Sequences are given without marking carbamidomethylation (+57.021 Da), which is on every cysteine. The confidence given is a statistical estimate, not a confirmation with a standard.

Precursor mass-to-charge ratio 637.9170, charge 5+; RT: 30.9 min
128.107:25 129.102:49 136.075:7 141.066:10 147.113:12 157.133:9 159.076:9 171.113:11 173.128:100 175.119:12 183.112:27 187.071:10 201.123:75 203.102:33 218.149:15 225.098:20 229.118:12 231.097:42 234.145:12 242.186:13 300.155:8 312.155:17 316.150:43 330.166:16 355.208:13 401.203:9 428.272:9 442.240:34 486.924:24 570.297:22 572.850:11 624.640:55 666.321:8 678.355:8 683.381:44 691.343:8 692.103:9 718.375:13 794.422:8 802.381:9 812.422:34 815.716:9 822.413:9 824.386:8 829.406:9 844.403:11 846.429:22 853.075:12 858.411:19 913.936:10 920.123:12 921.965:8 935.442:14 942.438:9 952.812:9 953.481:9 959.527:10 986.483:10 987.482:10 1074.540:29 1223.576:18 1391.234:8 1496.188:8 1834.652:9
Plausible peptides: {"VTEVALKGEGTEEAECKKDDALELQSHAK": "very likely, 90%"}
Organism: Homo sapiens
Precursor neutral mass: 3184.549 Da
Fragment assignments: [(173.128, "a2"), (201.123, "b2"), (129.102, "y1-H2O"), (683.381, "y6"), (442.240, "y4"), (812.422, "y7"), (183.112, "b2-H2O"), (570.297, "y5"), (858.411, "y23 3+"), (312.155, "b3-H2O"), (330.166, "b3"), (218.149, "y2"), (355.208, "y3"), (147.113, "y1"), (986.483, "y17 2+"), (401.203, "int TEVA"), (815.716, "y22 3+"), (952.812, "y26 3+"), (300.155, "int EVA"), (794.422, "y7-H2O"), (921.965, "y16 2+")]

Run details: The sample was taken from Homo sapiens. The sample: clinical group: histologically normal; time: fetal; material: heart; extract: basic reversed-phase peptide fractionation; method: basic reversed-phase fractionation, LTQ Orbitrap Elite; fraction: 10. Digestion enzyme: trypsin. Fragment ions were generated by HCD.